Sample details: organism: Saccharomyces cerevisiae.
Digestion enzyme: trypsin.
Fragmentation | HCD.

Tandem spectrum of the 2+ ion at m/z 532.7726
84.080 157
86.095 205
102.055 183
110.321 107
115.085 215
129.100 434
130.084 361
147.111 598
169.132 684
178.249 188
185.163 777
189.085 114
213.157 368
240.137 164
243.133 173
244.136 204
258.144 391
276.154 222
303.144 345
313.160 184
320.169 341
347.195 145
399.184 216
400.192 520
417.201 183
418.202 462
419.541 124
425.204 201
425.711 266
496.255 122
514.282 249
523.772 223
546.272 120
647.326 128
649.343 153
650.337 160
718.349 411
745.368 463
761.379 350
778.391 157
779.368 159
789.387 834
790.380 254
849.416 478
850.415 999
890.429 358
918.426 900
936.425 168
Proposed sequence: YRPETAAEK
Confidence: 99%
Elemental formula: C46H73N13O16; Error: +0.8 ppm; Share of listed intensity explained: 47%; Bond coverage: 5 of 8; Neutral mass: 1063.531 Da
Peak assignments:
mz,ion
918.426,b8+
789.387,b7+
147.111,y1+
400.192,b3-NH3+
745.368,y7+
129.100,y1-H2O+
718.349,b6+
258.144,y2-H2O+
130.084,y1-NH3+
890.429,a8+
303.144,b2-NH3+
320.169,b2+
523.772,prec-H2O++
276.154,y2+
399.184,internal-PETA
102.055,imm E
84.080,imm K-NH3
347.195,y3+
546.272,b4+